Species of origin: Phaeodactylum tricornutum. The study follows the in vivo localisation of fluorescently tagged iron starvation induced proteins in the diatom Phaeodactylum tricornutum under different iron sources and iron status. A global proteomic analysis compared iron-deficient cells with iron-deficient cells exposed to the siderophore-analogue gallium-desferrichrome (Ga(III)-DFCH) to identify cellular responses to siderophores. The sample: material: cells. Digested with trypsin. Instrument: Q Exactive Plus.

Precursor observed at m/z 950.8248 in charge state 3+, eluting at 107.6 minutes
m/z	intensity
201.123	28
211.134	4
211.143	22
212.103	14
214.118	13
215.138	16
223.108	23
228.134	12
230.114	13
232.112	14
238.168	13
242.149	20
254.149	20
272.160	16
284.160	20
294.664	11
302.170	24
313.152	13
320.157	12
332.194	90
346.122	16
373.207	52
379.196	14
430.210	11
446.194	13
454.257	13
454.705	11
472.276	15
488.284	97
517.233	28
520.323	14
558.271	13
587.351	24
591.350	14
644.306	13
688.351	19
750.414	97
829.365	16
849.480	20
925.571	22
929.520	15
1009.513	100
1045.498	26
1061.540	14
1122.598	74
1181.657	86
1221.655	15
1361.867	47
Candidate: TSIAVDTIINQQTEDVIC(cam)VYVGVGQK
Confidence in the match: 90%
Other possibilities: none found
Monoisotopic mass: 2849.4481 Da
Share of listed intensity explained: 62%
Backbone bonds with an ion: 12 of 25
From protein: ATP synthase subunit alpha, chloroplastic (atpA, A0T0F1)
Position in protein: 177-202
Taxon: Phaeodactylum tricornutum
Order taken from the database: T1-I3, D6-T7, I8-D15, G22-V23, G24-K26
Fragment ions:
y3	332.194
y5	488.284
y6	587.351
y7	750.414
y8	849.480
y9	1009.513
y10	1122.598
y11	1221.655
b3	302.170
b4	373.207
b5	472.276
b7	688.351
b3-H2O	284.160
SI internal	201.123
QT-H2O internal	212.103
GVG internal	214.118
TI internal	215.138
IN internal	228.134
QT internal	230.114
SIA-H2O internal	254.149
SIA internal	272.160
YVG internal	320.157
TED internal	346.122